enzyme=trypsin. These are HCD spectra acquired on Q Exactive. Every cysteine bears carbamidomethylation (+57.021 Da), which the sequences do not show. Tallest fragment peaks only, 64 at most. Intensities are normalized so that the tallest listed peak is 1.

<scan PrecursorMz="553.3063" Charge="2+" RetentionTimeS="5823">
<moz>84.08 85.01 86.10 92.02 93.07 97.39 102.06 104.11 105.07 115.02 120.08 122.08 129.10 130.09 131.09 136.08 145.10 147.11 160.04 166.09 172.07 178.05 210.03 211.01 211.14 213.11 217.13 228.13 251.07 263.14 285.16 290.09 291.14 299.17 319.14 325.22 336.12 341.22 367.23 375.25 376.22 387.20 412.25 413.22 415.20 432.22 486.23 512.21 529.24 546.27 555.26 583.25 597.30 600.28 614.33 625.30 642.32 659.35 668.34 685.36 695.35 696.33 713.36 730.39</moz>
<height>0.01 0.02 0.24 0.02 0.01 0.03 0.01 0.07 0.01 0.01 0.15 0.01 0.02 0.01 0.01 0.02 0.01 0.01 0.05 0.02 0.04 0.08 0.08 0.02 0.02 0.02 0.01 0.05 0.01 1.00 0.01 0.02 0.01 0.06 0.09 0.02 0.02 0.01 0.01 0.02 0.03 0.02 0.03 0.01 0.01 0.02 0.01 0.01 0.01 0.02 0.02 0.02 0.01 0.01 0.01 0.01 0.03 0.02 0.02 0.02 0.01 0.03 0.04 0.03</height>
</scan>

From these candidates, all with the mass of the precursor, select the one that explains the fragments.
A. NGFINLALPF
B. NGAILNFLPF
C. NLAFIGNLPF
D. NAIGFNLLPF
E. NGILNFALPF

(A)
Looking at matched b and y ions, we get 9 for A, 5 for B, 6 for C, 5 for D and 7 for E.

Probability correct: 99%
Fragment ions: 86.10 is imm. L/I; 120.08 is imm. F; 166.09 is y1; 172.07 is b2; 211.14 is internal LP; 228.13 is internal IN; 263.14 is y2; 291.14 is a3; 299.17 is internal NLA; 319.14 is b3; 341.22 is internal INL; 376.22 is y3; 412.25 is internal INLA; 415.20 is b4-NH3; 432.22 is b4; 529.24 is b5-NH3; 546.27 is b5; 642.32 is b6-NH3; 659.35 is b6; 713.36 is b7-NH3; 730.39 is b7